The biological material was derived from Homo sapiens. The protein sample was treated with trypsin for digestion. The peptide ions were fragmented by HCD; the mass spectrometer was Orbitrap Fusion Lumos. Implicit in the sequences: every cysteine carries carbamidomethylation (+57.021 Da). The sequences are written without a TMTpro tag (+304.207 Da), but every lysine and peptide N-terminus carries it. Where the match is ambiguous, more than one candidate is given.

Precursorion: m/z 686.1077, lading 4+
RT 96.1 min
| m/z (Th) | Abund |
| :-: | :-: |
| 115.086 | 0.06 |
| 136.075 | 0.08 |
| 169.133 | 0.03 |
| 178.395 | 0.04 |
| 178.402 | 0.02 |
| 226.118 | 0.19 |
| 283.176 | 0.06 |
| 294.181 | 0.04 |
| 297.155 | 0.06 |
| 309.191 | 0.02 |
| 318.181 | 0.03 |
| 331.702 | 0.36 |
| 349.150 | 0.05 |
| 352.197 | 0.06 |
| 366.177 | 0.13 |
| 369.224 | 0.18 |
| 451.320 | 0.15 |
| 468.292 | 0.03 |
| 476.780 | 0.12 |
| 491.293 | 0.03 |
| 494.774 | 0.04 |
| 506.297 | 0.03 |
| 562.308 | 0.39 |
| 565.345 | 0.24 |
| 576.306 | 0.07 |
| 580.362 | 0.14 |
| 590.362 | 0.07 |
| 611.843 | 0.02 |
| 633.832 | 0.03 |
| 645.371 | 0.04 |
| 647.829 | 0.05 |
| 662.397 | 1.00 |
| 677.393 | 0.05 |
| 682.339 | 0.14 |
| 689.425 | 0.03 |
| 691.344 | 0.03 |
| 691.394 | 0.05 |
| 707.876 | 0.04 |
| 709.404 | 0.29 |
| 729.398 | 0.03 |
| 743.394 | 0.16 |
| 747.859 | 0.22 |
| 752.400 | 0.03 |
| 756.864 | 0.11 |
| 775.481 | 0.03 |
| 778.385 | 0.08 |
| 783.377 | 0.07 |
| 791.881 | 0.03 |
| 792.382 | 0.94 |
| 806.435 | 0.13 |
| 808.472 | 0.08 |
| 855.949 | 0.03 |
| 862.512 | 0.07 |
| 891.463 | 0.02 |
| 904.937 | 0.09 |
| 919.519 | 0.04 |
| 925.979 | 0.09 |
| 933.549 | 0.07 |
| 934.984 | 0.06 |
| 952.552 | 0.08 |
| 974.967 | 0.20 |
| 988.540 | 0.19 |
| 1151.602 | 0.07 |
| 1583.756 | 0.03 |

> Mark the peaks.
{"y3": 369.224, "y4": 468.292, "y5": 565.345, "y5^2": 283.176, "y6": 662.397, "y6^2": 331.702, "y7": 775.481, "y8": 862.512, "y9": 933.549, "b3": 689.425, "b8^2": 647.829, "b9^2": 691.344, "b10^2": 756.864, "b11": 1583.756, "b11^2": 792.382, "b13^2": 904.937, "y3-17": 352.197, "y6-17": 645.371, "b6-98": 952.552, "b6-98^2": 476.780, "b9-18^2": 682.339, "b10-98^2": 707.876, "b10-18^2": 747.859, "b11-98^2": 743.394, "b11-18^2": 783.377, "b13-98^2": 855.949, "b14-98^2": 891.463, "b15-98^2": 934.984, "b15-18^2": 974.967, "int PQ": 226.118, "int PPV": 294.181, "int APQ": 297.155}

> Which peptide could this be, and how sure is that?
{"VERPPS(+79.97)PFSMAPQASLPPVPPR": 0.99}

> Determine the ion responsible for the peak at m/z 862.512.
m/z 862.512 is assigned as y8, that is, the last 8 residues (SLPPVPPR), charge 1+.

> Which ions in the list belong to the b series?
b3, b8, b9, b10, b11 and b13.

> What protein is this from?
E3 ubiquitin-protein ligase CBL (CBL, P22681), residues 478 to 499.